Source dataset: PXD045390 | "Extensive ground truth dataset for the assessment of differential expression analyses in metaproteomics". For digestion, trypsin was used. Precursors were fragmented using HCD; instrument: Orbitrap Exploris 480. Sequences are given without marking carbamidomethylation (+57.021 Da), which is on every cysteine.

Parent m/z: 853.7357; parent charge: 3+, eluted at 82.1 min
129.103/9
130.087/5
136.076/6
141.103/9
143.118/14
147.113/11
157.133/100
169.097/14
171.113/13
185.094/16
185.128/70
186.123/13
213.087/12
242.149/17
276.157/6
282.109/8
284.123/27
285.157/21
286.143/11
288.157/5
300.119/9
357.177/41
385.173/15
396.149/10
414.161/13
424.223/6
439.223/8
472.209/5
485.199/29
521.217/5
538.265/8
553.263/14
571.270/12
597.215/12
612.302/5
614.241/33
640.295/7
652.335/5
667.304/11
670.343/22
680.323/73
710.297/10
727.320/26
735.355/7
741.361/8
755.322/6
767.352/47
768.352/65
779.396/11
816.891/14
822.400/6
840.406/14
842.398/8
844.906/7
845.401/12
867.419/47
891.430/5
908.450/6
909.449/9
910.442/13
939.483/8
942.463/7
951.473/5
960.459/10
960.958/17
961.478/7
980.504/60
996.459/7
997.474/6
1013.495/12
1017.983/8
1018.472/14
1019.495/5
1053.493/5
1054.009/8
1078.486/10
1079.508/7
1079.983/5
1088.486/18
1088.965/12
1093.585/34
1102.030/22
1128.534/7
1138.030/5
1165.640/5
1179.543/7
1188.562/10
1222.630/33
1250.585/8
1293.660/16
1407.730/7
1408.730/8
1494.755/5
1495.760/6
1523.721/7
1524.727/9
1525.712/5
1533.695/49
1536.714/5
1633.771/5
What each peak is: 147.113 (y1 +K), 276.157 (y2 +E), 439.223 (y3 +Y), 680.323 (y6 +PGS), 779.396 (y7 +V), 942.463 (y8 +Y), 1013.495 (y9 +A), 1128.534 (y10 +D), 1533.695 (y14), 767.352 (y14++), 816.891 (y15++ +V), 960.459 (y18++ +TSV), 1017.983 (y19++ +D), 1053.493 (y20++ +A), 1102.030 (y21++ +P), 185.128 (b2 +AL), 242.149 (b3 +G), 357.177 (b4 +D), 640.295 (b7 +PAD), 129.103 (y1-H2O), 130.087 (y1-NH3), 996.459 (y9-NH3), 951.473 (y18-H2O++), 1179.543 (y23-NH3++), 909.449 (b10-H2O), 157.133 (a2), 612.302 (a7), 284.123 (internal-DPA), 286.143 (internal-LGD), 288.157 (internal-TSV), 385.173 (internal-PADT), 571.270 (internal-PADTSV), 136.076 (imm. Y), 960.958 (y18++ isotope)
Peptide matches:
#1 ALGDPADTSVVPGNHDAYVPGSYEK: firm
Error: -2.8 ppm | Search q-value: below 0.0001
Another precursor seems to contribute: DPSNAEILVTENGGYK (2+), giving 213.087 (b2), 300.119 (b3), 414.161 (b4), 424.223 (y4), 485.199 (b5), 538.265 (y5), 614.241 (b6), 667.304 (y6), 768.352 (y7), 840.406 (b8), 867.419 (y8), 939.483 (b9), 980.504 (y9), 1093.585 (y10), 1222.630 (y11), 1494.755 (y14)